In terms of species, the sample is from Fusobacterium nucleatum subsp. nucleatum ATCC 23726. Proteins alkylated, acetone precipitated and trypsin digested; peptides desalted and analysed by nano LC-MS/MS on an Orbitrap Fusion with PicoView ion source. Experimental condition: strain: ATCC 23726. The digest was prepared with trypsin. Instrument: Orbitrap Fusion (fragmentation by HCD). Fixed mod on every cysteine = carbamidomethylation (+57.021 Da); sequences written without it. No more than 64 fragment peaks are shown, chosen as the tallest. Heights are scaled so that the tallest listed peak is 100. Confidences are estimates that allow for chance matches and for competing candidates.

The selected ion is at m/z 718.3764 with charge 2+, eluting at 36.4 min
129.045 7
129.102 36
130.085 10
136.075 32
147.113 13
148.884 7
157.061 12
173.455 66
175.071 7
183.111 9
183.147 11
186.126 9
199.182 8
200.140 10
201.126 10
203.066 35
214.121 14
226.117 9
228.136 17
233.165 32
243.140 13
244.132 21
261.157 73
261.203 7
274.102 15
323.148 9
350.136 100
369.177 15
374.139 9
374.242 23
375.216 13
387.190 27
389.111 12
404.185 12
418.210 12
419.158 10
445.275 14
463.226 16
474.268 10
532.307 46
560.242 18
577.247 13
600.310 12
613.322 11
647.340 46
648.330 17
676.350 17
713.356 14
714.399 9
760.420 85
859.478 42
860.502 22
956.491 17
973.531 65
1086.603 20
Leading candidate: SDFLDVINSALNK - very high
Formula: C63H102N16O22 | Theoretical neutral mass: 1434.7355 Da | Backbone bonds with an ion: 8 of 12 | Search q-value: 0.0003 | Species: Fusobacterium nucleatum
Fragment matches: b3+ = 350.14, y2+ = 261.16, y9+ = 973.53, y5+ = 532.31, y1-H2O+ = 129.10, b2+ = 203.07, y3+ = 374.24, y2-NH3+ = 244.13, y10+ = 1086.60, b5-H2O+ = 560.24, y9-NH3+ = 956.49, b4+ = 463.23, y4+ = 445.28, y1+ = 147.11, y1-NH3+ = 130.09, a2+ = 175.07